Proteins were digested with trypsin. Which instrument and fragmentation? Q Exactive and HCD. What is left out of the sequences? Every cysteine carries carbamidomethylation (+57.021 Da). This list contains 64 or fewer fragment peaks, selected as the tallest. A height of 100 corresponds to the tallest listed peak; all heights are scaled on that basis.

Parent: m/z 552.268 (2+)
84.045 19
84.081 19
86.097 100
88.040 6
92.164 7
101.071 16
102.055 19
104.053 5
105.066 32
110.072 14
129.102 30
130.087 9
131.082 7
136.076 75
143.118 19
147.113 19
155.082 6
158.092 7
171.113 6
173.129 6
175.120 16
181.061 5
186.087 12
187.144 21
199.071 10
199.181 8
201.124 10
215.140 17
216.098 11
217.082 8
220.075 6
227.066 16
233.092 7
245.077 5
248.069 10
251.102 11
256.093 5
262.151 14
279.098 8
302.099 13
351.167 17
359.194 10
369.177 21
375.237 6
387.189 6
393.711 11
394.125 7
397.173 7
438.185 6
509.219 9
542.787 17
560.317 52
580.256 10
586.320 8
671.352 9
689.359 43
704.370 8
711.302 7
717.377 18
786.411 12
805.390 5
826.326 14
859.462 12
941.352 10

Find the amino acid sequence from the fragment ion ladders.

With m/z 552.268 and charge 2+, the precursor has a neutral mass of 1102.521 Da.

The y-ion series, read from the C-terminus, with a start of 19.018 (water plus a proton):
y1 175.120: +156.102 = R
y2 262.151: +87.031 = S
y3 375.237: +113.086 = L/I
y5 560.317: +185.080 = perhaps A + N, or G + Q (order unknown)
y6 689.359: +129.042 = E
y8 859.462: +170.103 = perhaps A + V, or G + L/I (order unknown)
From: last y ion; to: whole peptide (MH+); difference: 244.07 = perhaps D + E (order unknown)

b series | from N-terminus | start H+ (1.007):
b2 245.077: +244.070 = perhaps D + E, or M(+15.99) + P (order unknown)
b3 302.099: +57.022 = G

The complement of y 689.359 lies 113.08 from b 302.099: L/I

What the steps support is <244.070>GLE<185.080>LSR; they leave the rest open. I and L are not distinguished.

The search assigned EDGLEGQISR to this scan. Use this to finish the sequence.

The gap of 244.070 is ED, calculated 244.070.
The gap of 185.080 is GQ, calculated 185.080.
Its calculated mass is 1102.525 Da, and the precursor gives 1102.521.

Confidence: 0.99
Interpreted peaks: immonium L/I = 86.097, y_5+ = 560.317, y_6+ = 689.359, a_1+ = 102.055, immonium E-H2O = 84.045, y_1+ = 175.120, immonium Q = 101.071, b_2-H2O+ = 227.066, y_2+ = 262.151, b_3+ = 302.099, y_8+ = 859.462, y_6-H2O+ = 671.352, a_2+ = 217.082, b_7-H2O+ = 711.302, b_4-H2O+ = 397.173, y_1-NH3+ = 158.092, immonium D = 88.040, y_3+ = 375.237, b_2+ = 245.077
Probable second peptide in the scan: YDDMAACMK/2 at m/z 552.71, with y_1+ = 147.113, b_2+ = 279.098, b_3+ = 394.125, y_3+ = 438.185, y_4+ = 509.219, y_5+ = 580.256, y_7+ = 826.326, y_8+ = 941.352